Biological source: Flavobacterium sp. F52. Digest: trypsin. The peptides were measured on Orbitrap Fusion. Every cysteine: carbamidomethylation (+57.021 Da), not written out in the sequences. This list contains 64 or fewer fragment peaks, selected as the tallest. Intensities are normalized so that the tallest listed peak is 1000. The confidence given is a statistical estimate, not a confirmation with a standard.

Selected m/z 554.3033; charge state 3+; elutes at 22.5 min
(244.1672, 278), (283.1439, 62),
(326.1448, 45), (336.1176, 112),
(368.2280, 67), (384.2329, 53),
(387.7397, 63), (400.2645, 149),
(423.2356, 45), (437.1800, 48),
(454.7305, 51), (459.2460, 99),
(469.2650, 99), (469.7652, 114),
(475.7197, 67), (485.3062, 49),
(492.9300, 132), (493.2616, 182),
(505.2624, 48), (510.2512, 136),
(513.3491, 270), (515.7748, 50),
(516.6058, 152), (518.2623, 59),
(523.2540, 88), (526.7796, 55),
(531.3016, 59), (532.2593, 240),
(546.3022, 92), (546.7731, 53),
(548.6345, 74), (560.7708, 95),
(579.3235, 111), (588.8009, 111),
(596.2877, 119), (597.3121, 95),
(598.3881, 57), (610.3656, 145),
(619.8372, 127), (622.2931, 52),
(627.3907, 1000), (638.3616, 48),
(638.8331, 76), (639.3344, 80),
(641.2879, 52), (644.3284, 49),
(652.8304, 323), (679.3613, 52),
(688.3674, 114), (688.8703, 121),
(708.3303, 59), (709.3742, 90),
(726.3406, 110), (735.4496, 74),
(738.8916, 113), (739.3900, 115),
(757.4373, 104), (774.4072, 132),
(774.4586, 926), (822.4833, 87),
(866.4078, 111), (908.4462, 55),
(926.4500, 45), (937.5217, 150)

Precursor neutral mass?
With 1.00728 as the proton mass, (m/z − 1.00728) × 3 = 1659.888 Da.

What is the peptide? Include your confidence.
1. IATHSESLSHLQIPK, probability 0.99

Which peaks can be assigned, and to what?
652.8304 [b12^2+] | 244.1672 [y2] | 532.2593 [b10^2+] | 493.2616 [y13^3+ isotope] | 516.6058 [y14^3+] | 774.4072 [y14^2+] | 492.9300 [y13^3+] | 619.8372 [y11^2+] | 688.8703 [y12^2+ isotope] | 739.3900 [y13^2+ isotope] | 688.3674 [y12^2+] | 738.8916 [y13^2+] | 588.8009 [b11^2+] | 726.3406 [b7] | 459.2460 [y12^3+] | 709.3742 [b13^2+] | 523.2540 [b10-18^2+] | 822.4833 [y7] | 548.6345 [p-17^3+] | 735.4496 [y6] | 368.2280 [y6^2+] | 708.3303 [b7-18] | 598.3881 [y5] | 908.4462 [b9-18] | 679.3613 [y12-18^2+] | 454.7305 [b9-18^2+] | 485.3062 [y4] | 423.2356 [b4] | 926.4500 [b9] | 326.1448 [int(THS)]
Probably mixed in: GDYFNIRPK [z=2] - 336.1176 [b3] | 400.2645 [y3] | 513.3491 [y4] | 627.3907 [y5] | 774.4586 [y6] | 866.4078 [b7] | 937.5217 [y7]